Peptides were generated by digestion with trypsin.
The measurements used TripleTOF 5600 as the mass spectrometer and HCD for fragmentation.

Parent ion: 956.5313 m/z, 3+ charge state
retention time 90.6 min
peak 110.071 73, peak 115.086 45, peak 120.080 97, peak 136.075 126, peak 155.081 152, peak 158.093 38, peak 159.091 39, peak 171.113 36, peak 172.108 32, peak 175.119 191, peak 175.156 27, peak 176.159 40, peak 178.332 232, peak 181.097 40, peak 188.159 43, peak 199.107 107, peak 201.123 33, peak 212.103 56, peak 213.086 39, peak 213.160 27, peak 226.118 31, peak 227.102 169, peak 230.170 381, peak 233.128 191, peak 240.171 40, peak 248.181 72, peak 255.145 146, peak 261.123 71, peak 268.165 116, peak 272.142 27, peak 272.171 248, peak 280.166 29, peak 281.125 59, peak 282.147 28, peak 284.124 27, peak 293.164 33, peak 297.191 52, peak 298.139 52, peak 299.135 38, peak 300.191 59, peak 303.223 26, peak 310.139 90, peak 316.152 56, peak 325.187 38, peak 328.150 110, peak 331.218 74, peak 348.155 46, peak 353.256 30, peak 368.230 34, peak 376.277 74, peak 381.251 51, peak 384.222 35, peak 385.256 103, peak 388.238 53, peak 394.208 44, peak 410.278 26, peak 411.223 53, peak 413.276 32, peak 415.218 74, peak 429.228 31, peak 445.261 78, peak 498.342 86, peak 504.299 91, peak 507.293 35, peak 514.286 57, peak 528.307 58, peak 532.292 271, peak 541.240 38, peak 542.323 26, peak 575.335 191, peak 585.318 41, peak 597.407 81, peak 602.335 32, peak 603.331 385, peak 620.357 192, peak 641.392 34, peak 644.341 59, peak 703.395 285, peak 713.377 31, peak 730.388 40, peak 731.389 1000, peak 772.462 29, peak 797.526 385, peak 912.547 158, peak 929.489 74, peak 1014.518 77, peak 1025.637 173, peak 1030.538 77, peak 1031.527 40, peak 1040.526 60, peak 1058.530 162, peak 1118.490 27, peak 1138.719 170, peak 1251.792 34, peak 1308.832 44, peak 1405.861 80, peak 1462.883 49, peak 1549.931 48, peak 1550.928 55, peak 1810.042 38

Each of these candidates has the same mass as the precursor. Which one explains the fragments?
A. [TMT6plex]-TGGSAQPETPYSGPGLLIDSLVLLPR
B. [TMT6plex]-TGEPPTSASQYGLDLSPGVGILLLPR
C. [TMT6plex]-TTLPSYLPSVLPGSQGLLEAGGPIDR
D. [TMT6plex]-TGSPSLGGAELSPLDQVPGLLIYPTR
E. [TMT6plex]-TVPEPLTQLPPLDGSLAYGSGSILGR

A
Matching the b and y ions to the spectrum gives 22 for A, 7 for B, 2 for C, 4 for D and 2 for E.

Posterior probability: 98%
Marked peaks: 731.389 -> b6, 797.526 -> y7, 603.331 -> b5, 230.170 -> whole tag, 703.395 -> a6, 532.292 -> b4, 272.171 -> y2, 233.128 -> int PY-CO, 175.119 -> y1, 575.335 -> a5, 1025.637 -> y9, 1138.719 -> y10, 227.102 -> int PE, 1058.530 -> b9, 912.547 -> y8, 155.081 -> int GP, 255.145 -> y2-NH3, 136.075 -> immonium Y, 268.165 -> int PGL, 328.150 -> int PET, 199.107 -> int TP, 385.256 -> y3, 504.299 -> a4, 310.139 -> int PET-H2O, 498.342 -> y4, 597.407 -> y5, 1405.861 -> y13, 445.261 -> b3, 1030.538 -> a9, 415.218 -> int DSLV, 331.218 -> b1, 261.123 -> int PY, 1040.526 -> b9-H2O, 300.191 -> int SLV, 514.286 -> b4-H2O, 316.152 -> int IDS, 212.103 -> int GPG, 1550.928 -> y15 isotope, 388.238 -> b2, 298.139 -> int IDS-H2O, 381.251 -> int PGLL, 1462.883 -> y14, 1549.931 -> y15, 348.155 -> int PYS, 1308.832 -> y12, 585.318 -> b5-H2O, 181.097 -> int TP-H2O, 1810.042 -> y17, 325.187 -> int GPGL, 299.135 -> int SGPG, 158.093 -> y1-NH3, 171.113 -> int GL, 1251.792 -> y11, 368.230 -> y3-NH3, 201.123 -> int SL, 413.276 -> int SLVL, 713.377 -> b6-H2O, 226.118 -> int QP, 213.160 -> int LV, 303.223 -> a1